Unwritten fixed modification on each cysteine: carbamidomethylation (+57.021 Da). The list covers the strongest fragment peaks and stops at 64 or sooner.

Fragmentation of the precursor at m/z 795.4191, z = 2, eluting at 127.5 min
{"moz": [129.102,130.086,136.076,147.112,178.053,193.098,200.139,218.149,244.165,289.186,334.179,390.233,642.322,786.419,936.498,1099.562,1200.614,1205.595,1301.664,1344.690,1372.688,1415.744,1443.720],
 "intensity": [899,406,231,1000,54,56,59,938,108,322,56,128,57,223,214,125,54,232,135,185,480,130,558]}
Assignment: GYIFLRGEYTTAAK
Match confidence: 0.99
Modified residues: none; Chemical formula: C74H112N18O21; Mass error: -0.8 ppm; Matched intensity: 92%; Bonds covered: 7 of 13; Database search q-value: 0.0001; Protein match: NADH-quinone oxidoreductase subunit F (nuoF, Q88FH3); Position in protein: 136-149; Precursor neutral mass: 1588.824 Da
Explained peaks: y1-H2O at 129.102 | y1-NH3 at 130.086 | immonium Y at 136.076 | y1 at 147.112 | a2 at 193.098 | y2-H2O at 200.139 | y2 at 218.149 | y3 at 289.186 | b3 at 334.179 | y4 at 390.233 | b11-H2O(2+) at 642.322 | p-H2O(2+) at 786.419 | b8 at 936.498 | b9 at 1099.562 | b10 at 1200.614 | b11 at 1301.664 | a12 at 1344.690 | b12 at 1372.688 | b13 at 1443.720

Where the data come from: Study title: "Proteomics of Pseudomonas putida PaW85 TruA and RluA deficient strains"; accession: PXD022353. Sample from Pseudomonas putida KT2440. Proteolysis was carried out with trypsin. These spectra were measured on LTQ Orbitrap XL.